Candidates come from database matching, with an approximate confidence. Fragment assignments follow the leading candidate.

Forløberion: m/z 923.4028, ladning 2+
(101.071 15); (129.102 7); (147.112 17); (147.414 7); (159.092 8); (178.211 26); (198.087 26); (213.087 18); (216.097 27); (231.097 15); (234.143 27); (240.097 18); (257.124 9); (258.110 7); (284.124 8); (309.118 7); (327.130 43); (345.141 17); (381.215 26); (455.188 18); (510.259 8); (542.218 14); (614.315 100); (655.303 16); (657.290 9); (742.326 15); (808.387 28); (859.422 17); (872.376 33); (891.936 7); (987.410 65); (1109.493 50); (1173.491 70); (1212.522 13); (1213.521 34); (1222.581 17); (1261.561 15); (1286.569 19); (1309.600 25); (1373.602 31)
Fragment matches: 147.112 = y1 | 234.143 = y2 | 381.215 = y3 | 510.259 = y4 | 657.290 = y5 | 872.376 = y7 | 987.410 = y8 | 1173.491 = y9 | 1286.569 = y10 | 1373.602 = y11 | 216.097 = b3 | 345.141 = b4 | 129.102 = y1-H2O | 808.387 = y7-CH4SO | 1109.493 = y9-CH4SO | 1222.581 = y10-CH4SO | 1309.600 = y11-CH4SO | 742.326 = y12-H2O++ | 198.087 = b3-H2O | 327.130 = b4-H2O | 455.188 = b5-H2O | 542.218 = b6-H2O | 655.303 = b7-H2O | 213.087 = int(TE-H2O) | 231.097 = int(TE) | 240.097 = int(EQ-H2O) | 258.110 = int(EQ) | 101.071 = imm Q | 159.092 = imm W
Leading candidate: GGTEQSLWDSQM[Oxidation]EFSK (very high)
Calculated mass: 1844.7887 Da
Mass error: +1.3 ppm
Explained intensity: 74%
Bonds covered: 12 of 15
Neutral mass: 1844.791 Da
Residues whose order the peaks leave open: G1-T3, S10-Q11

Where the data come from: The sample: run type: standard; material: synthetic tryptic peptide pool. Acquisition: HCD on Orbitrap Fusion ETD. The peptides are synthetic standards.